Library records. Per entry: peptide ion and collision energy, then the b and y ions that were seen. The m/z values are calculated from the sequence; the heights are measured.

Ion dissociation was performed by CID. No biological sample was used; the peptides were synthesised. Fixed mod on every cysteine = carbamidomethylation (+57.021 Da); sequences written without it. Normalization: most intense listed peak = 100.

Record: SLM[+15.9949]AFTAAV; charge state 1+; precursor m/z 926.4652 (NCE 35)
260.16 (1) "y3"
348.16 (1) "b3"
361.21 (1) "y4"
419.20 (2) "b4"
508.28 (2) "y5"
566.26 (11) "b5"
579.31 (1) "y6"
667.31 (12) "b6"
726.35 (3) "y7"
738.35 (47) "b7"
809.39 (100) "b8"
839.43 (1) "y8"

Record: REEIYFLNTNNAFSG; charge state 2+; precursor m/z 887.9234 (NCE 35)
286.15 (1) "b2"
310.14 (5) "y3"
381.18 (1) "y4"
415.19 (9) "b3"
476.25 (1) "b7^2"
495.22 (3) "y5"
528.28 (23) "b4"
533.27 (1) "b8^2"
609.26 (5) "y6"
640.82 (1) "b10^2"
691.34 (45) "b5"
697.84 (4) "b11^2"
710.31 (18) "y7"
733.36 (93) "b12^2"
806.89 (100) "b13^2"
824.35 (47) "y8"
838.41 (43) "b6"
850.41 (43) "b14^2"
937.44 (25) "y9"
951.49 (78) "b7"
1065.54 (30) "b8"
1084.51 (29) "y10"
1166.58 (14) "b9"
1247.57 (17) "y11"
1280.63 (8) "b10"
1360.65 (3) "y12"
1394.67 (8) "b11"
1465.71 (19) "b12"
1489.70 (1) "y13"
1612.78 (1) "b13"
1618.74 (1) "y14"

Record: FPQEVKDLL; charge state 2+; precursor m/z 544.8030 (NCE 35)
245.13 (13) "b2"
245.19 (13) "y2"
294.19 (1) "y5^2"
360.21 (1) "y3"
365.20 (1) "b6^2"
373.19 (3) "b3"
422.71 (13) "b7^2"
422.74 (13) "y7^2"
471.27 (100) "y8^2"
479.26 (60) "b8^2"
488.31 (17) "y4"
502.23 (8) "b4"
587.38 (11) "y5"
601.30 (18) "b5"
716.42 (13) "y6"
729.39 (9) "b6"
844.42 (26) "b7"
844.48 (26) "y7"
941.53 (4) "y8"
957.50 (15) "b8"

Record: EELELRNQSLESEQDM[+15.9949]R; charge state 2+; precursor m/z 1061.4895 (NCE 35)
322.15 (22) "y2"
437.18 (1) "y3"
501.22 (8) "b4"
506.76 (1) "b8^2"
512.22 (1) "y8^2"
550.27 (1) "b9^2"
555.74 (1) "y9^2"
565.24 (9) "y4"
614.30 (2) "b5"
671.34 (1) "b11^2"
694.28 (3) "y5"
714.85 (2) "b12^2"
754.84 (2) "y12^2"
770.40 (6) "b6"
779.37 (46) "b13^2"
781.31 (26) "y6"
811.38 (44) "y13^2"
875.90 (2) "y14^2"
884.45 (4) "b7"
900.92 (32) "b15^2"
910.36 (7) "y7"
932.45 (40) "y15^2"
974.43 (1) "b16^2"
1012.51 (25) "b8"
1023.44 (3) "y8"
1099.54 (2) "b9"
1110.47 (5) "y9"
1212.62 (5) "b10"
1238.53 (3) "y10"
1341.66 (35) "b11"
1352.57 (6) "y11"
1428.70 (1) "b12"
1557.74 (15) "b13"
1621.76 (1) "y13"
1685.80 (4) "b14"
1800.82 (100) "b15"
1947.86 (2) "b16"

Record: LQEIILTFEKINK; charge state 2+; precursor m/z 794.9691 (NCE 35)
242.15 (7) "b2"
261.16 (3) "y2"
371.19 (39) "b3"
374.24 (12) "y3"
389.73 (3) "y6^2"
440.25 (16) "y7^2"
484.28 (59) "b4"
502.33 (24) "y4"
553.33 (29) "y9^2"
597.36 (55) "b5"
608.35 (19) "b10^2"
631.38 (17) "y5"
674.40 (18) "y11^2"
710.44 (32) "b6"
738.43 (98) "y12^2"
778.45 (100) "y6"
811.49 (2) "b7"
879.49 (75) "y7"
992.58 (77) "y8"
1087.60 (27) "b9"
1105.66 (71) "y9"
1215.70 (8) "b10"
1218.75 (20) "y10"
1328.78 (32) "b11"
1347.79 (35) "y11"
1442.83 (19) "b12"

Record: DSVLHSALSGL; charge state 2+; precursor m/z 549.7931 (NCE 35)
189.12 (19) "y2"
203.07 (1) "b2"
276.16 (36) "y3"
302.13 (4) "b3"
320.16 (1) "b6^2"
355.68 (1) "b7^2"
389.24 (15) "y4"
399.23 (1) "y8^2"
412.22 (1) "b8^2"
415.22 (3) "b4"
448.76 (9) "y9^2"
455.74 (8) "b9^2"
460.28 (1) "y5"
484.25 (33) "b10^2"
492.28 (2) "y10^2"
547.31 (1) "y6"
552.28 (1) "b5"
639.31 (2) "b6"
684.37 (8) "y7"
710.35 (21) "b7"
797.45 (15) "y8"
823.43 (100) "b8"
896.52 (4) "y9"
910.46 (60) "b9"
967.48 (24) "b10"
983.55 (1) "y10"

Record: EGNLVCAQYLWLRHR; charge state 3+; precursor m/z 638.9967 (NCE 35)
187.07 (1) "b2"
291.19 (1) "y4^2"
301.11 (5) "b3"
312.18 (1) "y2"
384.22 (3) "y5^2"
414.20 (6) "b4"
468.28 (7) "y3"
513.27 (6) "b5"
522.30 (8) "y7^2"
581.36 (8) "y4"
586.33 (7) "y8^2"
621.85 (46) "y9^2"
673.30 (2) "b6"
701.86 (100) "y10^2"
744.33 (2) "b7"
751.40 (52) "y11^2"
767.44 (3) "y5"
807.94 (16) "y12^2"
872.39 (3) "b8"
880.53 (1) "y6"
893.47 (20) "y14^2"
1035.46 (14) "b9"
1043.59 (2) "y7"
1148.54 (4) "b10"
1171.65 (1) "y8"

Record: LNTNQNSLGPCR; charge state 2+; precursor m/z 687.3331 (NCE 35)
228.13 (3) "b2"
329.18 (3) "b3"
335.15 (1) "y2"
345.17 (2) "y6^2"
402.20 (1) "y7^2"
432.20 (26) "y3"
443.22 (3) "b4"
466.22 (2) "y8^2"
489.22 (100) "y4"
523.25 (3) "y9^2"
571.28 (7) "b5"
573.77 (22) "y10^2"
602.31 (21) "y5"
630.79 (5) "y11^2"
689.34 (1) "y6"
772.36 (4) "b7"
803.38 (20) "y7"
885.44 (11) "b8"
931.44 (12) "y8"
942.46 (6) "b9"
1039.52 (1) "b10"
1045.48 (10) "y9"
1146.53 (12) "y10"
1199.55 (3) "b11"
1260.57 (1) "y11"

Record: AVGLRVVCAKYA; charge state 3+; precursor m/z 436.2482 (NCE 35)
171.11 (11) "b2"
191.11 (1) "y3^2"
228.13 (1) "b3"
249.16 (1) "b5^2"
253.12 (1) "y2"
298.70 (1) "b6^2"
306.64 (1) "y5^2"
341.22 (1) "b4"
348.23 (2) "b7^2"
356.18 (1) "y6^2"
381.21 (1) "y3"
405.71 (1) "y7^2"
428.25 (2) "b8^2"
452.25 (1) "y4"
483.76 (2) "y8^2"
497.32 (1) "b5"
527.81 (1) "b10^2"
540.31 (3) "y9^2"
568.82 (100) "y10^2"
596.39 (1) "b6"
609.34 (1) "b11^2"
612.28 (2) "y5"
618.35 (1) "y11^2"
695.46 (1) "b7"
711.35 (1) "y6"
810.42 (1) "y7"
926.52 (1) "b9"

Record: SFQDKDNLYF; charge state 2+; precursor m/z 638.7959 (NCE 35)
235.11 (3) "b2"
329.15 (34) "y2"
361.16 (1) "b6^2"
363.17 (3) "b3"
418.18 (1) "b7^2"
442.23 (2) "y3"
474.72 (8) "b8^2"
478.19 (4) "b4"
521.75 (22) "y8^2"
556.26 (100) "b9^2"
556.28 (100) "y4"
595.28 (1) "y9^2"
606.29 (8) "b5"
671.30 (1) "y5"
721.32 (2) "b6"
799.40 (2) "y6"
835.36 (5) "b7"
914.43 (9) "y7"
948.44 (68) "b8"
1042.48 (9) "y8"
1111.51 (19) "b9"

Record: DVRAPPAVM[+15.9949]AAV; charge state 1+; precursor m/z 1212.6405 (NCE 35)
371.20 (1) "b3"
407.20 (1) "y4"
442.24 (2) "b4"
506.26 (1) "y5"
539.29 (1) "b5"
577.30 (1) "y6"
636.35 (1) "b6"
674.35 (1) "y7"
707.38 (8) "b7"
771.41 (8) "y8"
806.45 (1) "b8"
842.44 (2) "y9"
953.49 (1) "b9"
998.55 (3) "y10"
1024.52 (1) "b10"
1095.56 (5) "b11"
1097.61 (100) "y11"

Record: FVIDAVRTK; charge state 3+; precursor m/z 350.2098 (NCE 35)
124.58 (1) "y2^2"
202.63 (1) "y3^2"
247.14 (68) "b2"
248.16 (11) "y2"
252.17 (1) "y4^2"
345.20 (1) "y6^2"
360.23 (1) "b3"
401.23 (72) "b7^2"
401.74 (72) "y7^2"
404.26 (5) "y3"
451.28 (100) "y8^2"
451.76 (100) "b8^2"
475.26 (5) "b4"
503.33 (6) "y4"
546.29 (1) "b5"
574.37 (18) "y5"
645.36 (1) "b6"
689.39 (11) "y6"
801.46 (1) "b7"
802.48 (1) "y7"

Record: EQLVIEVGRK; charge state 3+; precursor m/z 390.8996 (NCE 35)
147.11 (1) "y1"
180.62 (1) "y3^2"
230.16 (2) "y4^2"
258.11 (1) "b2"
294.68 (36) "y5^2"
351.22 (100) "y6^2"
360.24 (1) "y3"
371.19 (1) "b3"
400.75 (36) "y7^2"
457.30 (60) "y8^2"
459.30 (1) "y4"
470.26 (1) "b4"
512.79 (4) "b9^2"
521.32 (1) "y9^2"
583.34 (1) "b5"
588.35 (1) "y5"
701.43 (1) "y6"
712.39 (1) "b6"
800.50 (1) "y7"
811.46 (1) "b7"
913.58 (1) "y8"